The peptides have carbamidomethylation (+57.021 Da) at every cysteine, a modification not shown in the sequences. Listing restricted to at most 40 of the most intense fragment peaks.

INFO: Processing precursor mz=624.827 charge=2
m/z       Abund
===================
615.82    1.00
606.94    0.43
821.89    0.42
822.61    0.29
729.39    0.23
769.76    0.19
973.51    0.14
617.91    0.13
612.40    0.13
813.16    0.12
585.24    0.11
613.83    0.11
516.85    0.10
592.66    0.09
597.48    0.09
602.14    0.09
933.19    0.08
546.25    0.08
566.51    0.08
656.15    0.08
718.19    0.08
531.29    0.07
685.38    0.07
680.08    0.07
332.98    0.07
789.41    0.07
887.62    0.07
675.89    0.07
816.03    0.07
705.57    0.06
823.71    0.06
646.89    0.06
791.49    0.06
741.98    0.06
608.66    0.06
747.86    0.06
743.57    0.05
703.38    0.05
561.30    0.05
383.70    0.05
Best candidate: TLTGSAATGNVGSI, probability 0.90
Modifications: none; Formula: C51H89N15O21; Calculated monoisotopic mass: 1247.6357 Da; Backbone bonds with an ion: 6 of 13; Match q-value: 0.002; Protein match: Lipoprotein, FMN-binding protein (lp_1070, F9UMN8); Position in protein: 132-145; Observed mass: 1247.639 Da; Termini: one end was not made by the enzyme; Residues the ladder does not order: T1-T3, G4-S5, G9-V11, G12-I14
Annotation: 531.29 b6+, 546.25 y6+, 602.14 b7+, 615.82 prec-H2O++, 685.38 b8-H2O+, 703.38 b8+, 718.19 y8+, 789.41 y9+, 933.19 y11+, 973.51 b11+

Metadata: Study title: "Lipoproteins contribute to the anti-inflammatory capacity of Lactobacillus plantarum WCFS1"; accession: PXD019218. The sample analysed here came from Lactiplantibacillus plantarum WCFS1. Sample details: strain: WCFS1; material: culture supernatant proteins; medium: chemically defined medium; extract: TCA precipitation, SDS-PAGE gel slices; genotype: lgt deletion mutant; fraction: gel slice 5. Digestion was done with trypsin. Instrument = LTQ Orbitrap; fragmentation = CID. Expect fragment mass errors of up to 0.5 m/z.